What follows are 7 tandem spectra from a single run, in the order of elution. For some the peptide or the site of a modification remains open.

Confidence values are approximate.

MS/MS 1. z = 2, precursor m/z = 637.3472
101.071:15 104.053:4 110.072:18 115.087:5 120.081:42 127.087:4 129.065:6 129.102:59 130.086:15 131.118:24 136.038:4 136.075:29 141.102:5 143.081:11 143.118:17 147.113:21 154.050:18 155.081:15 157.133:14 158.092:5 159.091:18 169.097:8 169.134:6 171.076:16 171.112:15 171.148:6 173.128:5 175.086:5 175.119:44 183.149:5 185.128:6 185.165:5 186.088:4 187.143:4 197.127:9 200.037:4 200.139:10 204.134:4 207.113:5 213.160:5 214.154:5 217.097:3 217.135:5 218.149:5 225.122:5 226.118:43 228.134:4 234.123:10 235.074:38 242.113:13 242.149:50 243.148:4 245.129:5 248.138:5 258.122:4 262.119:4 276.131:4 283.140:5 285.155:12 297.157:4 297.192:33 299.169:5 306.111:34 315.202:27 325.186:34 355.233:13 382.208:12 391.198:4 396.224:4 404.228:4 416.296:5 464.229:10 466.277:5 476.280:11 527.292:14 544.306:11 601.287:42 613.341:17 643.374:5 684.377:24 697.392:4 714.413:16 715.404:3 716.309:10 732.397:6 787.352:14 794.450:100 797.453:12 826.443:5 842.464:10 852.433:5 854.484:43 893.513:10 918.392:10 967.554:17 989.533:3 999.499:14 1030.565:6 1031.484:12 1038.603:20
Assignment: SM(ox)ALGLAHTLSR isolated at M+1
Reliability: very likely, 90%
Alternative assignments: none
Assignments:
ion	m/z
M immonium	104.053
H immonium	110.072
y1-NH3+	158.092
b2-CH4SO+	171.076
y1+	175.119
b2+	235.074
b3-CH4SO+	242.113
internal ALG	242.149
b3+	306.111
internal ALGL	355.233
y4+	476.280
y5+	613.341
y6+	684.377
y7+	797.453
y8+	854.484
y10+	1038.603

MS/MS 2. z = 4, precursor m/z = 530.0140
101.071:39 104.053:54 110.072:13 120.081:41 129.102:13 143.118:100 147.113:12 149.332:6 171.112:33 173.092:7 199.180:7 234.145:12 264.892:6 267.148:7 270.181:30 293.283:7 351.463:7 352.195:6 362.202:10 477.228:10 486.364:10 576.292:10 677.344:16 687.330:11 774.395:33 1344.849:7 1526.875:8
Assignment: GLM(ox)TTIHAMTAAQPTVDGASK
Reliability: likely, 75%
Alternative assignments: GLMTTIHAMTASQPTVDGASK (long shot, 15%)
Assignments under the best match:
ion	m/z
Q immonium	101.071
M immonium	104.053
H immonium	110.072
y1-H2O+	129.102
a2+	143.118
y1+	147.113
b2+	171.112
y4-NH3++	173.092
y2+	234.145
internal TIH	352.195
y4+	362.202
y5+	477.228
y6+	576.292
y7+	677.344
y20+++	687.330
y8+	774.395

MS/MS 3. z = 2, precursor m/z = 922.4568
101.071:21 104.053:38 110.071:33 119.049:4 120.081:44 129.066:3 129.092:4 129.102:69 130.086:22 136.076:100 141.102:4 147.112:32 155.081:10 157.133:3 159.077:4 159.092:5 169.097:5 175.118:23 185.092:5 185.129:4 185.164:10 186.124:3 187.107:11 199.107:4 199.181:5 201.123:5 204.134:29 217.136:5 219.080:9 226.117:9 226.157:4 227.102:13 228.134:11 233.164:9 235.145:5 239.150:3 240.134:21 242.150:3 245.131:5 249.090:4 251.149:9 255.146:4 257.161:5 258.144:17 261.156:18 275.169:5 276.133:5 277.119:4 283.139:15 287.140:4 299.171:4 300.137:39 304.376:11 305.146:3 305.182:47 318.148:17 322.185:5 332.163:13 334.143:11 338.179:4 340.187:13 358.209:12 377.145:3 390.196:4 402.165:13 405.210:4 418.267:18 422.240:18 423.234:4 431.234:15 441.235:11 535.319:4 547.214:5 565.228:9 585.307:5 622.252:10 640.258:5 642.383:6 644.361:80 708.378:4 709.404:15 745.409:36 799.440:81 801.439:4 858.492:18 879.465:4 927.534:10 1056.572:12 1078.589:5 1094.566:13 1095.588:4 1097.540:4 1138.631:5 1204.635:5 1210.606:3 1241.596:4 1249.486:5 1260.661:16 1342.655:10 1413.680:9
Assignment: VSMLATM(diox)GYITPEITGK
Reliability: toss-up, 45%
Alternative assignments: VSMLATM(diox)GYITPELTGK (toss-up, 45%)
Assignments under the best match:
ion	m/z
M immonium	104.053
y1-H2O+	129.102
y1-NH3+	130.086
Y immonium	136.076
y1+	147.112
b2-H2O+	169.097
y2-H2O+	186.124
b2+	187.107
y2+	204.134
b3-H2O+	300.137
y3+	305.182
b3+	318.148
internal SML	332.163
internal PEI	340.187
y4+	418.267
b4+	431.234
internal ITPE	441.235
b6-H2O+	585.307
y6+	644.361
y7+	745.409
y8+	858.492
y11+	1241.596
y12+	1342.655
y13+	1413.680

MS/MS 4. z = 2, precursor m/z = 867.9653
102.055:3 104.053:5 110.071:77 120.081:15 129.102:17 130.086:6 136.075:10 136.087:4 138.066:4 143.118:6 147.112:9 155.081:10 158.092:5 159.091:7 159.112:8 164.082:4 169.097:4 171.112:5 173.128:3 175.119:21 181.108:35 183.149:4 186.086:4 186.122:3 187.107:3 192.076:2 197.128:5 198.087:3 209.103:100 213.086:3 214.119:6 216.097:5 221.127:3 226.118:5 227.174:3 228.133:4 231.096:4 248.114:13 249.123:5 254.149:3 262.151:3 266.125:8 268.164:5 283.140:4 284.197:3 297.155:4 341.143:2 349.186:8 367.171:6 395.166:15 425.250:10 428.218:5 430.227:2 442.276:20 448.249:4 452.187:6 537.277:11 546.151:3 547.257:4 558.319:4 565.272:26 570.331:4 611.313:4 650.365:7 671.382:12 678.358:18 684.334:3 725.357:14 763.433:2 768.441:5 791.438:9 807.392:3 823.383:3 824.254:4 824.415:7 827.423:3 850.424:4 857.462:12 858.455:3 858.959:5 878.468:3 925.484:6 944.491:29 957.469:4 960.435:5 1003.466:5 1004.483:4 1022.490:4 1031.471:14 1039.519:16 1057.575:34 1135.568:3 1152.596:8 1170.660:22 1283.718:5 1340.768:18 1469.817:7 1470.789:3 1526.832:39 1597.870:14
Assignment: none found

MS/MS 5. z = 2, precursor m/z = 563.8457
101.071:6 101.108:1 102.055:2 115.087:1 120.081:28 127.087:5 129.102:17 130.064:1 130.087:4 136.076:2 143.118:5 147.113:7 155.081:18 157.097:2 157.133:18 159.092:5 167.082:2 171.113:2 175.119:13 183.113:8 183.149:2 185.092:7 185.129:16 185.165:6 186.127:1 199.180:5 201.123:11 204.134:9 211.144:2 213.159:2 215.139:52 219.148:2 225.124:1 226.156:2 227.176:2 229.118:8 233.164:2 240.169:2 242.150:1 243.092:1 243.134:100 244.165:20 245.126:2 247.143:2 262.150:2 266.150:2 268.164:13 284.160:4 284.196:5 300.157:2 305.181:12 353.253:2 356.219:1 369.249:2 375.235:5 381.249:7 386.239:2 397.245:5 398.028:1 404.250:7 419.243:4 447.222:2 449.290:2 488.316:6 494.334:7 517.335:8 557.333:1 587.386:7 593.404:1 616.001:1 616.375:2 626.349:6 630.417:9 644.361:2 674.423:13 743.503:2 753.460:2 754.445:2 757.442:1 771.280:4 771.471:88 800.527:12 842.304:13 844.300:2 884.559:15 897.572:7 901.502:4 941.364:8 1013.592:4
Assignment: IEIPSVLISR
Reliability: near certain, 99%
Alternative assignments: none
Assignments:
ion	m/z
E immonium	102.055
internal PS-CO	157.097
internal PS-H2O	167.082
y1+	175.119
internal IS-H2O	183.113
internal IP-CO	183.149
internal PS	185.092
internal VL-CO	185.165
internal LI-CO	199.180
internal IS	201.123
internal IP	211.144
internal VL	213.159
a2+	215.139
b2-H2O+	225.124
internal LI	227.176
b2+	243.134
y2-NH3+	245.126
y2+	262.150
internal PSV-H2O	266.150
internal PSV	284.160
b3+	356.219
y3+	375.235
y7++	386.239
internal IPSV	397.245
y4+	488.316
y5+	587.386
y6+	674.423
y7-H2O+	753.460
y7-NH3+	754.445
y7+	771.471
y8+	884.559
y9+	1013.592

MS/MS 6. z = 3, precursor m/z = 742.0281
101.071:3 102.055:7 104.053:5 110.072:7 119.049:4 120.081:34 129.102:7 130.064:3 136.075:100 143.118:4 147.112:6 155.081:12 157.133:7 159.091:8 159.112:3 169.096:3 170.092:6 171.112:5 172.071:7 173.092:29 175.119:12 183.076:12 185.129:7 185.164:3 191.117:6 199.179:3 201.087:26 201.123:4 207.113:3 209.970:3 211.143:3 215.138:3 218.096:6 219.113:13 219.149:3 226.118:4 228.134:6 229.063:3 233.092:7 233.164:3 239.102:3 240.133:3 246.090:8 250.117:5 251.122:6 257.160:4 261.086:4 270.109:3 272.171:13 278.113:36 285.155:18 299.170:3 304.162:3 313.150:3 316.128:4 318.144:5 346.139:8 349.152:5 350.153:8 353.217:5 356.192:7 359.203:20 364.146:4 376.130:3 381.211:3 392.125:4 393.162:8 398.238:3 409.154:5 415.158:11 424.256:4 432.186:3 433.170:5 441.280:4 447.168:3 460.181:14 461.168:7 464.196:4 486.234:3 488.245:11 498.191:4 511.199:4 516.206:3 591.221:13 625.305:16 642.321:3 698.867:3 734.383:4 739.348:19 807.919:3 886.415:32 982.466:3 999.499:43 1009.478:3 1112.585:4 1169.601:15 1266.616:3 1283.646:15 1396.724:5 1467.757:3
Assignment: EAYNMFALNGILFNHESPR isolated at M+1
Reliability: near certain, 99%
Alternative assignments: none
Assignments:
ion	m/z
a1+	102.055
M immonium	104.053
H immonium	110.072
F immonium	120.081
Y immonium	136.075
internal GI-CO	143.118
internal AL-CO	157.133
internal GI	171.112
internal NG	172.071
a2+	173.092
y1+	175.119
b2-H2O+	183.076
internal AL	185.129
internal FA-CO	191.117
b2+	201.087
internal NM-CO	218.096
internal FA	219.113
internal LN	228.134
internal NM	246.090
internal YN-CO	250.117
y2+	272.171
internal YN	278.113
internal LNG	285.155
internal ALN	299.170
b3-H2O+	346.139
internal AYN	349.152
internal MFA	350.153
internal ALNG	356.192
y3+	359.203
b3+	364.146
internal LNGI	398.238
internal YNM	409.154
b4-H2O+	460.181
b4-NH3+	461.168
internal NMFA	464.196
y4+	488.245
b5-H2O+	591.221
y5+	625.305
y11++	642.321
y12++	698.867
y13++	734.383
y6+	739.348
y14++	807.919
y7+	886.415
y8-NH3+	982.466
y8+	999.499
y9+	1112.585
y10+	1169.601
y11-NH3+	1266.616
y11+	1283.646
y12+	1396.724
y13+	1467.757

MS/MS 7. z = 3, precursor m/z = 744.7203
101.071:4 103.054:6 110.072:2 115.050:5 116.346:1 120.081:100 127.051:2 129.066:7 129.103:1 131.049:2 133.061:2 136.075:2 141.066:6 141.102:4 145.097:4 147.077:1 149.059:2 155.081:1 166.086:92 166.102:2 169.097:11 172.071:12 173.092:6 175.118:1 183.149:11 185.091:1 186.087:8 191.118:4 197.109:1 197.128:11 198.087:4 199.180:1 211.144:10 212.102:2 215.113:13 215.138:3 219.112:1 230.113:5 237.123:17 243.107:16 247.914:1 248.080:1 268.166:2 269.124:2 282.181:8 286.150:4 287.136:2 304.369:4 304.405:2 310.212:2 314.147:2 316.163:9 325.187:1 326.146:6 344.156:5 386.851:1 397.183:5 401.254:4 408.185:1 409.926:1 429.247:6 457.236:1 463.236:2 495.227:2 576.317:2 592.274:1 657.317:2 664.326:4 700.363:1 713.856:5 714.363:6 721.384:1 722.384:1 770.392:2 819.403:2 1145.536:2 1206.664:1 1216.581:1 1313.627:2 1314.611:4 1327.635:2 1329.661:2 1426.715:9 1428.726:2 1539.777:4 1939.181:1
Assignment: LPAFFENLGHSNVILTAGGGAF
Reliability: near certain, 99%
Alternative assignments: none
Assignments:
ion	m/z
internal AG-CO	101.071
H immonium	110.072
internal GG	115.050
F immonium	120.081
internal AG	129.066
internal PA-CO	141.102
internal TA-CO	145.097
internal TA-H2O	155.081
y1+	166.086
internal PA	169.097
internal GGG	172.071
internal TA	173.092
a2+	183.149
internal AGG	186.087
internal LT-H2O	197.128
b2+	211.144
internal TAG-H2O	212.102
internal LT	215.138
y2-H2O+	219.112
internal TAG	230.113
y2+	237.123
internal AGGG	243.107
b3+	282.181
internal TAGG	287.136
internal PAF	316.163
a4+	401.254
y5+	408.185
b4+	429.247
internal PAFF	463.236
internal AFFE	495.227
b5+	576.317
internal PAFFE	592.274
b12++	664.326
b13++	713.856
b13++ isotope	714.363
b14++	770.392
b7+	819.403
b12+	1327.635
b13+	1426.715
b14+	1539.777

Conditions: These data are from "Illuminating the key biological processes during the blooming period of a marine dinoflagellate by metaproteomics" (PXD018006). In terms of species, the sample is from Prorocentrum donghaiense. Trypsin digestion, Strata-X C18 desalting, high-pH reversed-phase fractionation into 10 fractions, each analysed twice by nano-LC-MS/MS on a Q Exactive HF, data-dependent top-30 acquisition, label-free. Digestion: trypsin. Fragmentation: HCD; instrument: Q Exactive HF.